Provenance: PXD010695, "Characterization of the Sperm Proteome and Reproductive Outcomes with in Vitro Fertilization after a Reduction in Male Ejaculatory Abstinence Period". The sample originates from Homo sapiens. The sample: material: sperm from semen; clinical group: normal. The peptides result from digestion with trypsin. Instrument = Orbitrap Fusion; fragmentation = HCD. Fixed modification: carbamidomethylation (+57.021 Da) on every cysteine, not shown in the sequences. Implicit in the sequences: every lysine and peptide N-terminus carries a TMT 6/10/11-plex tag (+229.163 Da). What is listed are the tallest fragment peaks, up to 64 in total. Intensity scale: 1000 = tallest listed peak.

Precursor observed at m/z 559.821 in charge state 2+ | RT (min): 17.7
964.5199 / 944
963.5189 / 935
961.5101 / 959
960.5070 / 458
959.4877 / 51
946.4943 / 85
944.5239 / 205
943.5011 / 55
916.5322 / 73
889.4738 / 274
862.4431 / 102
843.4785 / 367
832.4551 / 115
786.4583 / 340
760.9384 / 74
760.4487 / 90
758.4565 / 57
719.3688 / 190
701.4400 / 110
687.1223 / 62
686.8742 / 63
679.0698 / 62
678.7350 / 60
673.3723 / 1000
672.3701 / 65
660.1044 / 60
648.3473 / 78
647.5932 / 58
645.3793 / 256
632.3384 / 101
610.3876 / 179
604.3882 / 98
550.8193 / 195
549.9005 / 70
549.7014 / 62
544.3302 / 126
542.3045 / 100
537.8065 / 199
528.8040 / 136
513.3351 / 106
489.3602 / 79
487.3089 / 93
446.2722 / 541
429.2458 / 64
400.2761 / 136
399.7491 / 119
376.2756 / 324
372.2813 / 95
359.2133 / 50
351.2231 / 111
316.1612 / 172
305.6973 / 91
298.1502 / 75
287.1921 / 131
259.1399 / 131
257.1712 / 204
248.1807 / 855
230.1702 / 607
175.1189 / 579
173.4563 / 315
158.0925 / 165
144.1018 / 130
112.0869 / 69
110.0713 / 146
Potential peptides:
1. GLSGELGTR (very high)
Mods: only the fixed ones; Molecular formula: C44[13C]4H84N13[15N]O16; Monoisotopic mass: 1117.6294 Da; Explained intensity: 42%; Protein match: Outer dynein arm-docking complex subunit 4 (ODAD4, Q96NG3); Taxon: Homo sapiens; Precursor neutral mass: 1117.627 Da; Order taken from the database: none
Matched peaks:
b5: 673.37
intact tag: 230.17
y1: 175.12
y4: 446.27
b7: 843.48
b6: 786.46
a5: 645.38
b8: 944.52
precursor-H2O^2: 550.82
y7: 719.37
y3-NH3: 316.16
y1-NH3: 158.09
b2: 400.28
b1: 287.19
y2-NH3: 259.14
b4: 544.33
y8: 832.46
y6: 632.34
a2: 372.28
b3: 487.31
a8: 916.53
R-NH3 immonium: 112.09
y4-NH3: 429.25
a6: 758.46